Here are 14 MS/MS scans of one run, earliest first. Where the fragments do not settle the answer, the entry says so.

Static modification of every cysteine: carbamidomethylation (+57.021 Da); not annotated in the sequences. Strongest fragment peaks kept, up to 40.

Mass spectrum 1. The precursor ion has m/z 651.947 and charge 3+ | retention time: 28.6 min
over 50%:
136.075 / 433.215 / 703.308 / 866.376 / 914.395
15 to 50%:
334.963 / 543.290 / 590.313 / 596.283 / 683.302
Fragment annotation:
imm Y 136.075
y5 433.215
y6 596.283
y7 683.302
b9 703.308
b10 866.376
y10 914.395
Likeliest peptide: GRGSSSGGGYSSGSSSYGSGGR
Conf.: 0.90
Calculated mass: 1952.8209 Da
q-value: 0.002

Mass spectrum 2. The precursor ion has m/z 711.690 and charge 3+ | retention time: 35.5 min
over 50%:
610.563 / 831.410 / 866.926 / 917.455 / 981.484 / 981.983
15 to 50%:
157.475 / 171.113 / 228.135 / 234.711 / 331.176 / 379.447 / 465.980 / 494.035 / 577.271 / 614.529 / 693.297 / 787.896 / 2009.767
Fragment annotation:
b2 171.113
b3 228.135
y15²⁺ 787.896
y16²⁺ 831.410
y17²⁺ 866.926
y18²⁺ 917.455
y20²⁺ 981.484
y20²⁺+i 981.983
Likeliest peptide: VAGATASASAESGPKVSEDKNR selected as M+1
Conf.: 0.90
Calculated mass: 2131.0505 Da
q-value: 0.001

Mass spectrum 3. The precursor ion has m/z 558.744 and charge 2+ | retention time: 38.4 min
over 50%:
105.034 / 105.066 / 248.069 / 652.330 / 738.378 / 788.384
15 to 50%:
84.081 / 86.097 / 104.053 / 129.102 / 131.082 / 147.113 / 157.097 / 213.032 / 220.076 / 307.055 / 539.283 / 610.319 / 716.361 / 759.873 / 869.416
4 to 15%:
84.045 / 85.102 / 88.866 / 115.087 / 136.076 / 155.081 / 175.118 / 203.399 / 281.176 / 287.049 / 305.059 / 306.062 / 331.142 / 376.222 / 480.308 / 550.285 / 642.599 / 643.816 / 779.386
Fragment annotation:
imm K-NH3 84.081
imm M 104.053
y1-H2O 129.102
imm Y 136.076
y1 147.113
a2 220.076
b2 248.069
int(MGAA) 331.142
y4 376.222
y5 539.283
y6 610.319
y8 738.378
y9 869.416
Likeliest peptide: SCMGAAYGTAK
Conf.: 0.99
Calculated mass: 1115.4740 Da
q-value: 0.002

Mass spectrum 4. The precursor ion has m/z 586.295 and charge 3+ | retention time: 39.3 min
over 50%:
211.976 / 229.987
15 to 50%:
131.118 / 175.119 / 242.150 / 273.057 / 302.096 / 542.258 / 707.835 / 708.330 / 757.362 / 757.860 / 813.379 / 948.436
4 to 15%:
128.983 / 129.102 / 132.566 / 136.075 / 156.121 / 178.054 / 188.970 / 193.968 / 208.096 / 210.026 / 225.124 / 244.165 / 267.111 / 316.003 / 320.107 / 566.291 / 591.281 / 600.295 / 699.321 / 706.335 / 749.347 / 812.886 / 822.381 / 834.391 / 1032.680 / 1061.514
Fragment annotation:
y1 175.119
b2-NH3 225.124
b2 242.150
y9-NH3²⁺ 591.281
y11-NH3²⁺ 699.321
y5 706.335
y11²⁺ 707.835
y11²⁺+i 708.330
y12²⁺ 757.362
y12²⁺+i 757.860
y13-NH3²⁺ 812.886
y6 834.391
y7 948.436
y8 1061.514
Likeliest peptide: LQVSEHLNQCNKER selected as M+2
Conf.: 0.99
Calculated mass: 1753.8530 Da
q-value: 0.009

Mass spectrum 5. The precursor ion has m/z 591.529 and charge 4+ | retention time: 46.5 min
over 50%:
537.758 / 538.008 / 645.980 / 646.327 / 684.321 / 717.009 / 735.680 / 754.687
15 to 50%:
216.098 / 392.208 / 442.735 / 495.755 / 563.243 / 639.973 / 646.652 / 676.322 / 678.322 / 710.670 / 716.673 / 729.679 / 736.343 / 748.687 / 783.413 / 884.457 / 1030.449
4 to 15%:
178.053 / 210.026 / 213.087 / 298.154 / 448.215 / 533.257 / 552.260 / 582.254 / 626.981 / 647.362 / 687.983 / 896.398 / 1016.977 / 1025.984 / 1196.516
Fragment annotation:
int(PN(+0.98)) 213.087
b3 216.098
y8²⁺ 392.208
y9²⁺ 442.735
y20⁴⁺ 537.758
y20⁴⁺+i 538.008
y18³⁺ 645.980
y19³⁺ 684.321
y20³⁺ 716.673
y20³⁺+i 717.009
y21³⁺ 735.680
y22³⁺ 754.687
y8 783.413
y9 884.457
y19-H2O²⁺ 1016.977
y19²⁺ 1025.984
b12-NH3 1196.516
Likeliest peptide: TGGPN(+0.98)GSIRNEEEHTHGANSGLK
Conf.: 0.75
Could also be: TGGPNGSIRN(+0.98)EEEHTHGANSGLK (0.10)
Too few site-determining ions to place the modification firmly.

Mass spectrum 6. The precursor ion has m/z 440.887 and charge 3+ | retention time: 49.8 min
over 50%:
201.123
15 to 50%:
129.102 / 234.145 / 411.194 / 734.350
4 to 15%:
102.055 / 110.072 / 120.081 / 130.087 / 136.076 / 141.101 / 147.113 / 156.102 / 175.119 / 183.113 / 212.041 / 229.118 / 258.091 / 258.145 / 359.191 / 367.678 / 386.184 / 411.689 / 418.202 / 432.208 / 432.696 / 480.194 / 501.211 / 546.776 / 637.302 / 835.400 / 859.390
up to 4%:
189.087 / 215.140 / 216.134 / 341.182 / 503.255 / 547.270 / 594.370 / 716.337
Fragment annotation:
y1-H2O 129.102
y1-NH3 130.087
y1 147.113
a2 201.123
int(LT) 215.140
y2-H2O 216.134
b2 229.118
y2 234.145
int(PC) 258.091
int(ISG) 258.145
int(SGLT) 359.191
y6²⁺ 367.678
int(PCK) 386.184
y7²⁺ 418.202
int(PCKD) 501.211
y9²⁺ 503.255
y10²⁺ 546.776
y5 637.302
y6-H2O 716.337
y6 734.350
y7 835.400
Likeliest peptide: DISGLTPCKDSK
Conf.: 0.99
Calculated mass: 1319.6391 Da
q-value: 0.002

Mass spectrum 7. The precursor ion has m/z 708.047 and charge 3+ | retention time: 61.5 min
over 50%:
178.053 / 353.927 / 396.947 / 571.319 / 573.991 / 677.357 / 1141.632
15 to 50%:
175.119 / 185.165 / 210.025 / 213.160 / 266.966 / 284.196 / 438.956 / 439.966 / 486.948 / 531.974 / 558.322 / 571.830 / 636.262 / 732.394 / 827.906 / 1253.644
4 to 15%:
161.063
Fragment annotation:
y1 175.119
a2 185.165
b2 213.160
b3 284.196
y11²⁺ 571.319
y13²⁺ 677.357
y11 1141.632
Likeliest peptide: LVAAIDGQPDPGGPTVKDSKR selected as M+1
Conf.: 0.60
Could also be: LVAAIDGQ(+0.98)PDPGGPTVKDSKR (0.30)
Either deamidation, or the instrument picked a heavier isotope.

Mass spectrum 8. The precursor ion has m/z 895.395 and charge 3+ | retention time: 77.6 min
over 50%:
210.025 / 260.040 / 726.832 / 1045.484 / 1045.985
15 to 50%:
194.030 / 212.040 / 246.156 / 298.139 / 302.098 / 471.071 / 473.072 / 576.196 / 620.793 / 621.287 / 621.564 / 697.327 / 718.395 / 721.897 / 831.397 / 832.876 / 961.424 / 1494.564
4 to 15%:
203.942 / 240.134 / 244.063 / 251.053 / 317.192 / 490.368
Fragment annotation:
y2 246.156
int(EPA) 298.139
b3 302.098
b5-H2O 576.196
y10²⁺ 620.793
y12²⁺ 726.832
y14²⁺ 832.876
y18²⁺ 1045.484
y18²⁺+i 1045.985
Likeliest peptide: DGEYEPAEKPDPDTDYMRAQEAR selected as M+1
Conf.: 0.90
Calculated mass: 2682.1504 Da
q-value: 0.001

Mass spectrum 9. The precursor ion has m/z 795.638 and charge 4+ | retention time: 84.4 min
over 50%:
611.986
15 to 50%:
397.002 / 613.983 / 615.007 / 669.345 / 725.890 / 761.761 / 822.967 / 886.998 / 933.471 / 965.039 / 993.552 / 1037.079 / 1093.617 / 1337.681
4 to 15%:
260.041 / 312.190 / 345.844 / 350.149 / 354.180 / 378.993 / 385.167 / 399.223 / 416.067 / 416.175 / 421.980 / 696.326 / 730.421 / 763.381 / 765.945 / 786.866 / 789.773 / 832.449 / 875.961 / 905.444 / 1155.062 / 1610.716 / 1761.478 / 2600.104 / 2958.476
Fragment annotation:
b4-H2O 385.167
int(VDSN) 416.175
y11²⁺ 669.345
y12²⁺ 725.890
y14²⁺ 832.449
y15²⁺ 875.961
y16²⁺ 933.471
y21²⁺ 1155.062
y11 1337.681
Likeliest peptide: ATTEQSGPVGGDN(+0.98)VDSNVLPYCSINKAEKK
Conf.: 0.30
Could also be: ATTEQSGPVGGDNVDSNVLPYCSINKAEKK selected as M+1 (0.30)
Either deamidation, or the instrument picked a heavier isotope.

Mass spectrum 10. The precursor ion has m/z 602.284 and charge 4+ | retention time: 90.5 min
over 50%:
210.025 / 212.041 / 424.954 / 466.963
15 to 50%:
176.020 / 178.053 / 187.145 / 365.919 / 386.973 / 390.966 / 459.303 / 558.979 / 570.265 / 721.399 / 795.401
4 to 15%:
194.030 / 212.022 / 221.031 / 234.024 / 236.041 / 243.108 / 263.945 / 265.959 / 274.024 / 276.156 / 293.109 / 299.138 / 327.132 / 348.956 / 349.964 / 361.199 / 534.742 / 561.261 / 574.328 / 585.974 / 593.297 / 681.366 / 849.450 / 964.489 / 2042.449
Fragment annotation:
y6²⁺ 361.199
y4 459.303
b11²⁺ 534.742
b12-H2O²⁺ 561.261
b12²⁺ 570.265
y5 574.328
y6 721.399
y8 849.450
y9 964.489
Likeliest peptide: HFKPQGGN(+0.98)GGSAWDDGAFDGVRK selected as M+2
Conf.: 0.85
Calculated mass: 2403.0992 Da

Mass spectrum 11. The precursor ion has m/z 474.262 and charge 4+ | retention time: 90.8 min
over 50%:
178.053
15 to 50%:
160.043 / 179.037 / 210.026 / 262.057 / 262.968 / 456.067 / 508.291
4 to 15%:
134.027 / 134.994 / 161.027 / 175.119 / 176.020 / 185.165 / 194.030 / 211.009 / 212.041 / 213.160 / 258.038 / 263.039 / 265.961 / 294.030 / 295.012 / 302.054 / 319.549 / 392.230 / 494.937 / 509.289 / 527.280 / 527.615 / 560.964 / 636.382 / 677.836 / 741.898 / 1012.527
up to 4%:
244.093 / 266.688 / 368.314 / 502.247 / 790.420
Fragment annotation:
y1 175.119
a2 185.165
b2 213.160
y6²⁺ 392.230
y12³⁺ 494.937
y4 508.291
y13³⁺ 527.280
y13³⁺+i 527.615
y14³⁺ 560.964
y5 636.382
y11²⁺ 677.836
y12²⁺ 741.898
y13²⁺ 790.420
y8 1012.527
Likeliest peptide: VLTPKDQVNDFKGYIR selected as M+1
Conf.: 0.99
Calculated mass: 1892.0156 Da
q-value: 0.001

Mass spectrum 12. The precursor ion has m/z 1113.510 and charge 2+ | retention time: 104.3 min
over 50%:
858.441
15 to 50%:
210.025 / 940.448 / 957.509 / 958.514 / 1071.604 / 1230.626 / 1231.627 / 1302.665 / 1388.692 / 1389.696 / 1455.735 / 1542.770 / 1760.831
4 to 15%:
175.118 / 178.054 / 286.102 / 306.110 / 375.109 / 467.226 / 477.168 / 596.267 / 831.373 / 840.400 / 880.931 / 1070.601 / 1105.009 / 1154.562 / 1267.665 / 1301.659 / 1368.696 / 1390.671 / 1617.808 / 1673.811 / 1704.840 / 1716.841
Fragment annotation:
y1 175.118
y8 858.441
y9 957.509
y9+i 958.514
y10 1070.601
y10+i 1071.604
y11 1230.626
y11+i 1231.627
y12 1301.659
y12+i 1302.665
y13 1388.692
y13+i 1389.696
Likeliest peptide: GSDDFSDLSACIVPNESAGKR selected as M+1
Conf.: 0.90
Calculated mass: 2224.0066 Da
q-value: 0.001

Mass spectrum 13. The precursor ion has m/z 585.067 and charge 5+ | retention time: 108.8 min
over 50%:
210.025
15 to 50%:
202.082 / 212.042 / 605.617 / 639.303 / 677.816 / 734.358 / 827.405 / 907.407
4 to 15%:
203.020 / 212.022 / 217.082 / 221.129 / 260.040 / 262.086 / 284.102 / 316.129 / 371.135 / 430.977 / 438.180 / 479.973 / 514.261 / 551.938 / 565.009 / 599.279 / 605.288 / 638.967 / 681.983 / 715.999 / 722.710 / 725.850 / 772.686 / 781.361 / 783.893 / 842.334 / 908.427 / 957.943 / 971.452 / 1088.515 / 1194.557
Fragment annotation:
b2 202.082
int(TC) 262.086
int(WE) 316.129
b3-NH3 371.135
y4 514.261
y14³⁺ 551.938
y15³⁺ 605.288
y16³⁺ 638.967
y16³⁺+i 639.303
y11²⁺ 677.816
y12-NH3²⁺ 725.850
y12²⁺ 734.358
y6 781.361
y13²⁺ 783.893
y14²⁺ 827.405
b8-H2O 842.334
y15²⁺ 907.407
y16²⁺ 957.943
y9 1088.515
y21-NH3²⁺ 1194.557
Likeliest peptide: SNWEAGNTFTCSVLHEGLHNH(+15.99)HTEK
Conf.: 0.30

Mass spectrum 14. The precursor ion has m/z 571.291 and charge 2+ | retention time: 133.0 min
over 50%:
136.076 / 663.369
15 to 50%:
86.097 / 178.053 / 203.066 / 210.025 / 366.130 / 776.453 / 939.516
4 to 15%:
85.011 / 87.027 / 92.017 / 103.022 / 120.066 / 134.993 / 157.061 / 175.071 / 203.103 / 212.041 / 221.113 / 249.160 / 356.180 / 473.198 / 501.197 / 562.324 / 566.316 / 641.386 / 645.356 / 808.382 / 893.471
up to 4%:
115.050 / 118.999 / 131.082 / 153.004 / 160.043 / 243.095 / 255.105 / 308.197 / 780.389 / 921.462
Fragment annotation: -
Likeliest peptide: not identified

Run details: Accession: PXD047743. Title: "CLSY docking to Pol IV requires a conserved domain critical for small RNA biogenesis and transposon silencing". Sample organism: Arabidopsis thaliana. Flower tissue immunoprecipitation, methanol/ammonium acetate precipitation, reduction, alkylation, trypsin digestion; Easy-nanoLC-1000 coupled to Q-Exactive Plus, data-dependent acquisition, 160 min gradient. Sample details: material: flowers, immunoprecipitated. For digestion, trypsin was used.